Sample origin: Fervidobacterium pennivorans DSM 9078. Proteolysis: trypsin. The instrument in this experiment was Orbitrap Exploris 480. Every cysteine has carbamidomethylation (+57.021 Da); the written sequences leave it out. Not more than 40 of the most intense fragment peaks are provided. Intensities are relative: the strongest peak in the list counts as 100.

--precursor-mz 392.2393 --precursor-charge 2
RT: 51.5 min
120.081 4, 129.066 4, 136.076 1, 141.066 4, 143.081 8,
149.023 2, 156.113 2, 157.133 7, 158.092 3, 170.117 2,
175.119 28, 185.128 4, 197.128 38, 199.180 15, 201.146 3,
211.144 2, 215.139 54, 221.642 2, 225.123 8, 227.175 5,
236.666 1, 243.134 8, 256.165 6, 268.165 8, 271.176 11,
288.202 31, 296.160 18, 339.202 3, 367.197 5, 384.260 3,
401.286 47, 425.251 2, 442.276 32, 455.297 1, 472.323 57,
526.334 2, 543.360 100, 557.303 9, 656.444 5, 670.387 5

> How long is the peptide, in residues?
Residues: 7.

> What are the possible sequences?
1. ILDPLGR [fairly confident]

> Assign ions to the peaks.
158.09 y(1)-NH3, 175.12 y(1), 199.18 a(2), 221.64 y(4)++, 227.18 b(2), 425.25 y(4)-NH3, 442.28 y(4), 557.30 y(5), 670.39 y(6)

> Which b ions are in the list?
b2.

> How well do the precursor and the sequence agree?
The calculated value is m/z 392.2398, and the resulting error is -1.3 ppm.

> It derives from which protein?
ABC-type metal ion transport system, periplasmic component/surface adhesin (Ferpe_1190, H9UCP0), residues 253 to 259.

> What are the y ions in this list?
y1, y4, y5 and y6.